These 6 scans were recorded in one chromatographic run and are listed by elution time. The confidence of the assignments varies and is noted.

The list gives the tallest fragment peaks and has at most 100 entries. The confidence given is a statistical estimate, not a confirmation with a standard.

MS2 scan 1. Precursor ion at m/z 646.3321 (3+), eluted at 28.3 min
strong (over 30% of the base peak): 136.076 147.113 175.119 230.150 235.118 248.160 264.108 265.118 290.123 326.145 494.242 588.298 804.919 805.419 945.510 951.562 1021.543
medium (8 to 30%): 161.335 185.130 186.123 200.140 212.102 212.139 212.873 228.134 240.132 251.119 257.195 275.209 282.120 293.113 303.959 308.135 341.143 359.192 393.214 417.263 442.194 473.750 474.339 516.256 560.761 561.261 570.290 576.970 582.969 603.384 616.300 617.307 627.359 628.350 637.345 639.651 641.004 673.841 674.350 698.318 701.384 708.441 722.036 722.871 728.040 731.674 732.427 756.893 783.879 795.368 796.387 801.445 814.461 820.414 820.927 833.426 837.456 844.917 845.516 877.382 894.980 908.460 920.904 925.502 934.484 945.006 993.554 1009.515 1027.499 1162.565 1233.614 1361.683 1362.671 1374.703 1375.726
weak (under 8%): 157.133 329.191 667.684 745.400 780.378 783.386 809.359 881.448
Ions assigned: {"147.113": "y1 +K", "248.160": "y2 +T", "588.298": "y5 +PNE", "701.384": "y6 +I", "814.461": "y7 +I", "326.145": "b3 +STH", "212.102": "b4++ +P", "844.917": "b14++", "230.150": "y2-H2O", "359.192": "y3-H2O", "570.290": "y5-H2O", "308.135": "b3-H2O"}
ID: STHPHFVRC(cam)IIPNETK isolated at M+1 [tentative, 45%]; alternatively STHPHFVRC(cam)LIPNETK isolated at M+1 [tentative, 45%]
Leucine and isoleucine cannot be told apart here.

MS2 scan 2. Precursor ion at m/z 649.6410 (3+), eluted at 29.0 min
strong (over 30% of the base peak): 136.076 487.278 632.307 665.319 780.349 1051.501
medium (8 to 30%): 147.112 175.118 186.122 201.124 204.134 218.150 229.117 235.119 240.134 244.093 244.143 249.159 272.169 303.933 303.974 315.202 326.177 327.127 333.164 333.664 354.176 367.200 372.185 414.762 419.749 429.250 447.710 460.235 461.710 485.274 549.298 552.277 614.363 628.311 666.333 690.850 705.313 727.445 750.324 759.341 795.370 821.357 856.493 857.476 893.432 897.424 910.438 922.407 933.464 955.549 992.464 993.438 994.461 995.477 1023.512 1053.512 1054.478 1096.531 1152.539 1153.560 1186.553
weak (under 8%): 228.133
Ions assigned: {"147.112": "y1 +K", "665.319": "y4 +C(cam)W(ox)R", "333.164": "y4++", "780.349": "y5 +D", "893.432": "y6 +L", "994.461": "y7 +T", "1051.501": "y8 +G", "1152.539": "y9 +T", "186.122": "b2 +KG", "372.185": "b4 +AD", "485.274": "b5 +I", "632.307": "b6 +M(ox)", "795.370": "b7 +Y", "1054.478": "b10 +TGT", "487.278": "y3-H2O", "240.134": "b3-NH3", "354.176": "b4-H2O", "628.311": "p-CH4SO+++", "244.093": "int. GAD", "136.076": "imm. Y"}
ID: KGADIM(ox)YTGTLDC(cam)W(ox)RK [leaning, 70%]; alternatively anything else [doubtful, 30%]

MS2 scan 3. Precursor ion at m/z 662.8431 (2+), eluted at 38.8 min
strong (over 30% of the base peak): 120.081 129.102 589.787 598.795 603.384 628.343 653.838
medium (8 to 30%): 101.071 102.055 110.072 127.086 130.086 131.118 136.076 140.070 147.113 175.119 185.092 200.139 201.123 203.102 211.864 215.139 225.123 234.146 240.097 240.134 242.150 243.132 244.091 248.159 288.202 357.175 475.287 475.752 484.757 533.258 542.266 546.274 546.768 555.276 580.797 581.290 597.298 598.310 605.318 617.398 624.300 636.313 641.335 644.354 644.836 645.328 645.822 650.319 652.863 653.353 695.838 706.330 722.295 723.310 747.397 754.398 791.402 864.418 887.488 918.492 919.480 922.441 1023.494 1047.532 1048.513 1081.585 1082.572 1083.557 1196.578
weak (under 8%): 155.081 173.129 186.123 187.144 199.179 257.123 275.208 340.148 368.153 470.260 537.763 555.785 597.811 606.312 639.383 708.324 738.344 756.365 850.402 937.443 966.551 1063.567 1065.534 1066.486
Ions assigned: {"147.113": "y1 +K", "234.146": "y2 +S", "475.287": "y4 +LQ", "603.384": "y5 +K", "756.365": "y6 +D(ca)", "484.757": "y8++ +LV", "542.266": "y9++ +D", "606.312": "y10++ +Q", "242.150": "b2 +LQ", "357.175": "b3 +D", "470.260": "b4 +L", "722.295": "b6 +VD(ca)", "850.402": "b7 +K", "546.274": "b9++ +LQ", "589.787": "b10++ +S", "129.102": "y1-H2O", "130.086": "y1-NH3", "738.344": "y6-H2O", "475.752": "y8-H2O++", "1065.534": "y9-H2O", "533.258": "y9-H2O++", "597.298": "y10-H2O++", "225.123": "b2-NH3", "340.148": "b3-NH3", "537.763": "b9-NH3++", "653.838": "p-H2O++", "101.071": "imm. Q"}
ID: LQDLVDKLQSK, carrying a calcium ion in place of two protons (+37.947 Da) at an undetermined site [fairly confident, 90%]
Source protein: Myosin-1 (Myh1, Q5SX40)

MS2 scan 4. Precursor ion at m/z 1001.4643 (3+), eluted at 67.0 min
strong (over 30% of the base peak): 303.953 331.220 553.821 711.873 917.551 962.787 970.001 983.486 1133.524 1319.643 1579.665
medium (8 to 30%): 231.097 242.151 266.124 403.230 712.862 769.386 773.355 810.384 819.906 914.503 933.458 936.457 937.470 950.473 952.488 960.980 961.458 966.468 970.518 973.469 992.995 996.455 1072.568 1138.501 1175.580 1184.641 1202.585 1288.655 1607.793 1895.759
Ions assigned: {"331.220": "y2 +RR", "553.821": "y9++", "711.873": "y13++", "769.386": "y14++ +D", "819.906": "y15++ +T", "962.787": "y25+++", "1579.665": "b13", "1895.759": "b17"}
ID: DSMTLC(cam)WSRPETDGGSDISGYIIERR isolated at M+1 [tentative, 60%]; alternatively anything else [tentative, 40%]

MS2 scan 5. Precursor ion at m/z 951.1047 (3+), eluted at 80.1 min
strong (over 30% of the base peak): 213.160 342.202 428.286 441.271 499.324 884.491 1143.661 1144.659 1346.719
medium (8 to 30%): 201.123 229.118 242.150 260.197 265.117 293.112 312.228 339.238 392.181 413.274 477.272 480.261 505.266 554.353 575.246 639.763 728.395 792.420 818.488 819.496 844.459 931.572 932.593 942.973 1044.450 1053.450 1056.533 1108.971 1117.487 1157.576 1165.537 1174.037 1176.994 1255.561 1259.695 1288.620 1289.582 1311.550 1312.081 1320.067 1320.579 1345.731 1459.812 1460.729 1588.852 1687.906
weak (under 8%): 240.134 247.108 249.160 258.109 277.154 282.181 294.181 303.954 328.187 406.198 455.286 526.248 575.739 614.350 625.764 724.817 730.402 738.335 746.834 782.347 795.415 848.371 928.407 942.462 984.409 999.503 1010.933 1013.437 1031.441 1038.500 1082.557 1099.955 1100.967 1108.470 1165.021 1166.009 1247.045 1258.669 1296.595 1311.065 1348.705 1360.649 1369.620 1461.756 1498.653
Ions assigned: {"260.197": "y2 +LK", "428.286": "y4 +PA", "499.324": "y5 +A", "614.350": "y6 +D", "728.395": "y7 +N", "884.491": "y9 +GV", "999.503": "y10 +D", "1056.533": "y11 +G", "1157.576": "y12 +T", "1288.620": "y13 +M", "928.407": "y18++", "1053.450": "y20++ +SY", "1117.487": "y21++ +Q", "1174.037": "y22++ +L", "1255.561": "y23++ +Y", "1320.067": "y24++ +E", "1369.620": "y25++ +V", "213.160": "b2 +IV", "342.202": "b3 +E", "505.266": "b4 +Y", "1044.450": "y20-H2O++", "1108.470": "y21-H2O++", "1108.971": "y21-NH3++", "1165.021": "y22-H2O++", "1247.045": "y23-NH3++", "1311.065": "y24-H2O++", "477.272": "a4", "201.123": "int. VE-CO", "229.118": "int. VE", "240.134": "int. APA", "242.150": "int. LQ", "249.160": "int. YL-CO", "265.117": "int. EY-CO", "277.154": "int. YL", "282.181": "int. PAL", "293.112": "int. EY", "392.181": "int. VEY", "406.198": "int. EYL", "1320.579": "y24++ 13C"}
ID: IVEYLQSYDEITAMTGDGVNDAPALK with a calcium ion in place of two protons (+37.947 Da); the site is not settled [fairly confident, 90%]
Source protein: Sarcoplasmic/endoplasmic reticulum calcium ATPase 1 (Atp2a1, Q8R429)

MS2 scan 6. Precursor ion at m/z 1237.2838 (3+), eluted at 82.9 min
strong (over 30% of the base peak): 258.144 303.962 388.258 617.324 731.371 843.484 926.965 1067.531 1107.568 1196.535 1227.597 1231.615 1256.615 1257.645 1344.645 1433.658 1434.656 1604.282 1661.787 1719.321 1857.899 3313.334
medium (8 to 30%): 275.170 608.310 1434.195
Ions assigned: {"275.170": "y2 +QK", "388.258": "y3 +L", "617.324": "y5 +ND", "843.484": "y7 +LL", "1231.615": "y10 +WSD", "1256.615": "b12", "1857.899": "b19", "1433.658": "b27++", "258.144": "y2-NH3"}
ID: RGITNLC(cam)VIGGDGSLTGADTFRSEWSDLLNDLQK isolated at M+1 [tentative, 60%]; alternatively anything else [tentative, 40%]

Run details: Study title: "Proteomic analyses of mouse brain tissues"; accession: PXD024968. The sample comes from Mus musculus. The digesting enzyme was trypsin. Instrument = Q Exactive HF; fragmentation = HCD.